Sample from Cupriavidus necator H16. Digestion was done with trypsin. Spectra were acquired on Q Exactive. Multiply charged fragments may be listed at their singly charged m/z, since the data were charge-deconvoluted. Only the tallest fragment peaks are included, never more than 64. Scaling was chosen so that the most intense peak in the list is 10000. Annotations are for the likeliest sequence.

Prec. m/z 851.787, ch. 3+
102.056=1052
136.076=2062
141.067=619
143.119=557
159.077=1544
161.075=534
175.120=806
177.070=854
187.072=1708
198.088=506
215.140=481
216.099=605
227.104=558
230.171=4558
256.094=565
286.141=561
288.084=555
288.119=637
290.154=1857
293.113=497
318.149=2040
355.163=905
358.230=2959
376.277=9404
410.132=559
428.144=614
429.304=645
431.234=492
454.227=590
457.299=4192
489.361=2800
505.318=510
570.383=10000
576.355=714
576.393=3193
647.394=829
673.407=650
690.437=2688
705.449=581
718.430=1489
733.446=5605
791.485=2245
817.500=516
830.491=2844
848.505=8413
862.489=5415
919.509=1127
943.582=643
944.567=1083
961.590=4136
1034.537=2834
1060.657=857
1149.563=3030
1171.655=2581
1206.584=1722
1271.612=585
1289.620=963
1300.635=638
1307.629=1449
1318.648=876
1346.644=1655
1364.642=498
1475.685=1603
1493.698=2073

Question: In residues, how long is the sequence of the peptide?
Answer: 20 residues.

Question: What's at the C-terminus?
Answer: It is lysine (K).

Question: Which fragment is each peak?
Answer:
376.277 y1 +K(tmt)
489.361 y2 +I
576.393 y3 +S
690.437 y4 +N
791.485 y5 +T
848.505 y6 +G
961.590 y7 +L
1060.657 y8 +V
358.230 b1 +(tmt)-Q
457.299 b2 +V
570.383 b3 +I
733.446 b4 +Y
862.489 b5 +E
919.509 b6 +G
1034.537 b7 +D
1149.563 b8 +D
1206.584 b9 +G
1307.629 b10 +T
1493.698 b12 +GE
673.407 y4-NH3
830.491 y6-H2O
943.582 y7-H2O
944.567 y7-NH3
1289.620 b10-H2O
1346.644 b11-H2O
1475.685 b12-H2O
429.304 a2
705.449 a4
141.067 int(GT-H2O)
159.077 int(GT)
187.072 int(EG)
198.088 int(TN-H2O)
216.099 int(TN)
286.141 int(GEV)
288.084 int(GDD)
288.119 int(TGE)
293.113 int(YE)
102.056 imm. E
136.076 imm. Y
230.171 whole tag

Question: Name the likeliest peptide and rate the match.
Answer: (tmt)-QVIYEGDDGTGEVLGTNSIK(tmt)
Confidence: 99%
Runners-up: nothing close

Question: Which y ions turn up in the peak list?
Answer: y1, y2, y3, y4, y5, y6, y7 and y8.

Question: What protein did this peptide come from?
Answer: Hypothetical membrane associated protein (H16_B2395, Q0JYJ7), residues 93 to 112.